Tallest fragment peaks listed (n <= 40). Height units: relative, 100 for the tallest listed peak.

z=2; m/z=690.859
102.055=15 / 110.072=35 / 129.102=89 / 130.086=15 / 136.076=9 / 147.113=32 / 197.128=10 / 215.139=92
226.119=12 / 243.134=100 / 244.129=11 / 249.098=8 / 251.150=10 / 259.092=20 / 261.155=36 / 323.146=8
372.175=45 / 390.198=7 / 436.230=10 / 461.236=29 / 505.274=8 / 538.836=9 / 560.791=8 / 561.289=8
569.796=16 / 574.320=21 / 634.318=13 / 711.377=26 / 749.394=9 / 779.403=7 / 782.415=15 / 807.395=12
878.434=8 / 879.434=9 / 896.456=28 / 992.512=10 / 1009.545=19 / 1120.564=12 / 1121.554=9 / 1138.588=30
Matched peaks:
* 102.06 = immonium E
* 110.07 = immonium H
* 129.10 = y_1-H2O
* 130.09 = y_1-NH3
* 147.11 = y_1
* 215.14 = a_2
* 243.13 = b_2
* 244.13 = y_2-NH3
* 251.15 = int HL
* 259.09 = int EE
* 261.16 = y_2
* 323.15 = int NAH
* 372.18 = b_3
* 390.20 = y_3
* 436.23 = int LNAH
* 461.24 = y_4
* 505.27 = y_9++
* 560.79 = b_10++
* 561.29 = b_10++ iso1
* 569.80 = y_10++
* 574.32 = y_5
* 634.32 = y_11++
* 711.38 = y_6
* 779.40 = a_7
* 782.42 = y_7
* 807.40 = b_7
* 879.43 = y_8-NH3
* 896.46 = y_8
* 992.51 = y_9-NH3
* 1009.55 = y_9
* 1120.56 = b_10
* 1121.55 = y_10-NH3
* 1138.59 = y_10
Putative peptide: IEELNAHLAENK
Conf.: near certain
Formula: C59H97N17O21; Theoretical neutral mass: 1379.7045 Da; Intensity explained: 93%; Cleavages seen: 11 of 11; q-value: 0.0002; Protein match: Small ribosomal subunit protein uS15 (rpsO, C7GDK1); Position in protein: 35-46; Observed mass: 1379.703 Da; Residues the ladder does not order: none

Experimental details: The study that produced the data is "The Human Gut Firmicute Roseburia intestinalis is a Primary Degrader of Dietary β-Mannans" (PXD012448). Sample source (organism): Roseburia intestinalis L1-82. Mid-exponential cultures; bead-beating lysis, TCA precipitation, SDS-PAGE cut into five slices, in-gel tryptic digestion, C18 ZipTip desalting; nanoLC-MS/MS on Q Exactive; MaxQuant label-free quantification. Experimental condition: strain: L1-82; genome: PRJNA30005; medium: YCFA with 0.5% acetylated galactoglucomannan; time: mid-exponential phase. Protease for the digest: trypsin. How were the spectra acquired? On Q Exactive, using HCD.